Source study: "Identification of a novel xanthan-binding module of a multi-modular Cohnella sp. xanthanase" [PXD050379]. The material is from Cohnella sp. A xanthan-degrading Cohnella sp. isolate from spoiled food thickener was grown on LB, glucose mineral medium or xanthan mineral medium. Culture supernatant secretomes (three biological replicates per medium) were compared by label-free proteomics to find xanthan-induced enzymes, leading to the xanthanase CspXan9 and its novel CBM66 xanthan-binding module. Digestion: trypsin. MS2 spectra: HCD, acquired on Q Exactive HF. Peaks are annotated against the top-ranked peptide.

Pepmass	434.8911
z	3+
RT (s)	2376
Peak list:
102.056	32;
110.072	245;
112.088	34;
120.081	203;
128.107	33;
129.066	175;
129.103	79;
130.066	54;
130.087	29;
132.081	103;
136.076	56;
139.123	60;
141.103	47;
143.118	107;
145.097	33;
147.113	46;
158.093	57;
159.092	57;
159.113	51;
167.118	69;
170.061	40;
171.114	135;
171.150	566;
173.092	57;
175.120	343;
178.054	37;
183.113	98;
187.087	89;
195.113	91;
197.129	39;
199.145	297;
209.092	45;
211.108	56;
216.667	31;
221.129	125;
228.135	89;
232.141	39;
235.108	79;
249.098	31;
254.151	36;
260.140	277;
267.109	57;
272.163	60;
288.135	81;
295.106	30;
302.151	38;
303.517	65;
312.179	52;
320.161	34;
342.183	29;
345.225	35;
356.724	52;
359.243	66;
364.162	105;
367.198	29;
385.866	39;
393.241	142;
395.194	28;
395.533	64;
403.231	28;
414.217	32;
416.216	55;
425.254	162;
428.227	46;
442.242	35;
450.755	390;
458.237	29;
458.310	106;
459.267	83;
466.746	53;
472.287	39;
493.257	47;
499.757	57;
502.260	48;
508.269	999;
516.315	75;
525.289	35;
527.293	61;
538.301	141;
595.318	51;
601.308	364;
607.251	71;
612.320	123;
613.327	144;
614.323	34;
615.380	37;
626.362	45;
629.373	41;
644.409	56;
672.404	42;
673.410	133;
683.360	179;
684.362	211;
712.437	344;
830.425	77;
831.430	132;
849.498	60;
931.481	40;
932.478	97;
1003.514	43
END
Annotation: y1 +R 175.120; y2 +G 232.141; y3 +L 345.225; y4 +N 459.267; y6 +AV 629.373; y7 2+ +R 393.241; y8 2+ +D 450.755; y9 2+ +D 508.269; y10 2+ +W 601.308; b2 +TW 288.135; y1-NH3 158.093; y4-NH3 442.242; y9-NH3 2+ 499.757; b6-H2O 2+ 364.162; a2 260.140; imm(R-NH3) 112.088; imm(W) 159.092
Leading candidate: TWDDRAVNLGR
Probability: 99%
Modifications: none | Calculated monoisotopic mass: 1301.6476 Da | Intensity explained: 31% | Backbone bonds with an ion: 9 of 10 | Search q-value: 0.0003 | Precursor neutral mass: 1301.651 Da | Order not fixed by the main ion series: A6-V7
Probable second peptide in the scan: VVVATFASNVHR (3+), giving b2 199.145; y2 312.179; y4 525.289; y5 612.320; y6 683.360; y7 830.425; y8 931.481